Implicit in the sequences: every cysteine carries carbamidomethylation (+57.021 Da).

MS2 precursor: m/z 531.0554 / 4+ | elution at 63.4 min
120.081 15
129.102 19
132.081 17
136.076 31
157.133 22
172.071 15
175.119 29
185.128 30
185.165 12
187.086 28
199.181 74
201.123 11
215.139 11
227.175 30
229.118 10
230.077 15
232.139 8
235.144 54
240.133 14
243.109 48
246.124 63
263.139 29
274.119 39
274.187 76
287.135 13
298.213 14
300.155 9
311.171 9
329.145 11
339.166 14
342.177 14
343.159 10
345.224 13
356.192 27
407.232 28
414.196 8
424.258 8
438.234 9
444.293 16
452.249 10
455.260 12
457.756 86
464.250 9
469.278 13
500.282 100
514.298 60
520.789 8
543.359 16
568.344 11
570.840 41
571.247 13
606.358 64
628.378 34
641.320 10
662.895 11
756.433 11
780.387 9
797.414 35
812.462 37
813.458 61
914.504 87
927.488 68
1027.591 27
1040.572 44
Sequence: LINGAVNDLALITGQKPEVR, probability 99%
Cleavages seen: 14 of 19; Organism: Mycobacterium tuberculosis; Neutral mass: 2120.192 Da
Fragment annotation: 175.12 (y1+); 274.19 (y2+); 500.28 (y4+); 628.38 (y5+); 756.43 (y6+); 813.46 (y7+); 407.23 (y7++); 914.50 (y8+); 457.76 (y8++); 1027.59 (y9+); 514.30 (y9++); 570.84 (y10++); 606.36 (y11++); 662.90 (y12++); 227.18 (b2+); 469.28 (b5+); 568.34 (b6+); 797.41 (b8+); 452.25 (b5-NH3+); 780.39 (b8-NH3+); 199.18 (a2+); 157.13 (LA-CO internal); 172.07 (NG internal); 185.13 (LA internal); 201.12 (DL-CO internal); 215.14 (IT internal); 229.12 (DL internal); 230.08 (ND internal); 243.11 (NGA internal); 287.14 (TGQ internal); 298.21 (LAL internal); 300.16 (DLA internal); 329.15 (VND internal); 342.18 (NGAV internal); 343.16 (NDL internal); 356.19 (INGA internal); 414.20 (NDLA internal)

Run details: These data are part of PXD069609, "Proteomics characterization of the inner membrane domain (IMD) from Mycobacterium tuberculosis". The biological material was derived from Mycobacterium tuberculosis TBR27. Experimental condition: material: inner membrane domain fraction; medium: Middlebrook 7H9 with OADC. The digestion used trypsin. The mass spectrometer used for acquisition was Q Exactive.